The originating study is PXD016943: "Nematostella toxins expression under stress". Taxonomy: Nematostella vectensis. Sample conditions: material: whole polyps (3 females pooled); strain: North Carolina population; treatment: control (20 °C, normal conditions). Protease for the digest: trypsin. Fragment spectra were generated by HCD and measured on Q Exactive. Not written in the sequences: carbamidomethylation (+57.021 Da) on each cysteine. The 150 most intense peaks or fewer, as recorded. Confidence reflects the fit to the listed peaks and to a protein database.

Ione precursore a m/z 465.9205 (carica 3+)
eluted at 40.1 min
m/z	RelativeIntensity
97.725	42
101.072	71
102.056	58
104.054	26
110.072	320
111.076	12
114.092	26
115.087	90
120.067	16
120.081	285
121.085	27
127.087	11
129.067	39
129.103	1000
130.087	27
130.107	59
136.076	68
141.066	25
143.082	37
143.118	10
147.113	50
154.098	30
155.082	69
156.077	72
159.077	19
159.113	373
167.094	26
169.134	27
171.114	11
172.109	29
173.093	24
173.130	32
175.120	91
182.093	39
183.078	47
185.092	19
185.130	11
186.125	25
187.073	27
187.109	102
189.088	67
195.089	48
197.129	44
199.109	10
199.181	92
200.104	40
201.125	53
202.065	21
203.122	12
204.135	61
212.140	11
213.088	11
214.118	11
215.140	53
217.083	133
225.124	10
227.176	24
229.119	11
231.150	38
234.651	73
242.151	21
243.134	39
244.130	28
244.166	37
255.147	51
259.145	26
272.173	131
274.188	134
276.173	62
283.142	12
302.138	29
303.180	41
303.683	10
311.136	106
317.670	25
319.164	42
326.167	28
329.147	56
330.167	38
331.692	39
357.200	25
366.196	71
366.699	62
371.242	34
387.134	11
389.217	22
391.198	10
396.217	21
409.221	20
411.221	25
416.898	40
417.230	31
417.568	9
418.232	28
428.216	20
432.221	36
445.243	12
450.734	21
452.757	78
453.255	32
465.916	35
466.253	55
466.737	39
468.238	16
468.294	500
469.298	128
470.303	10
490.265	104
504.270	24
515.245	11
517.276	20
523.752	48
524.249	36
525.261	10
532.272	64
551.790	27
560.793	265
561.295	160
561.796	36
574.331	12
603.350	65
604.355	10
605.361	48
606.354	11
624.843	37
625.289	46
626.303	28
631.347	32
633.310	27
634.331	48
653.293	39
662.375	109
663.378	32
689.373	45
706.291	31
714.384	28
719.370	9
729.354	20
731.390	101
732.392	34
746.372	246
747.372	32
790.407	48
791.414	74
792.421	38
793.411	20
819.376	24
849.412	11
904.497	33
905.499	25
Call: FKSELEGHPVPR
Conf.: 0.99
Calculated mass: 1394.7306 Da | Precursor error: +6.5 ppm | Cleavages seen: 11 of 11 | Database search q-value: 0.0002 | Protein match: transketolase (NEMVEDRAFT_v1g162417, A7RT86) | Residues: 104-115 | Organism: Nematostella vectensis | Measured neutral mass: 1394.740 Da | Order taken from the database: none
Fragment assignments:
  102.06 E immonium
  110.07 H immonium
  111.08 H immonium+i
  120.08 F immonium
  121.09 F immonium+i
  175.12 y1
  186.13 y3^2
  234.65 y4^2
  255.15 y2-NH3
  259.15 b2-NH3
  272.17 y2
  276.17 b2
  303.18 y5^2
  303.68 y5^2+i
  330.17 internal SEL
  331.69 y6^2
  371.24 y3
  396.22 y7^2
  416.90 y11^3
  417.23 y11^3+i
  417.57 y11^3+2i
  452.76 y8^2
  453.26 y8^2+i
  468.29 y4
  469.30 y4+i
  470.30 y4+2i
  517.28 y9^2
  551.79 y10-H2O^2
  560.79 y10^2
  561.30 y10^2+i
  561.80 y10^2+2i
  605.36 y5
  624.84 y11^2
  662.38 y6
  663.38 y6+i
  791.41 y7
  792.42 y7+i
  904.50 y8
  905.50 y8+i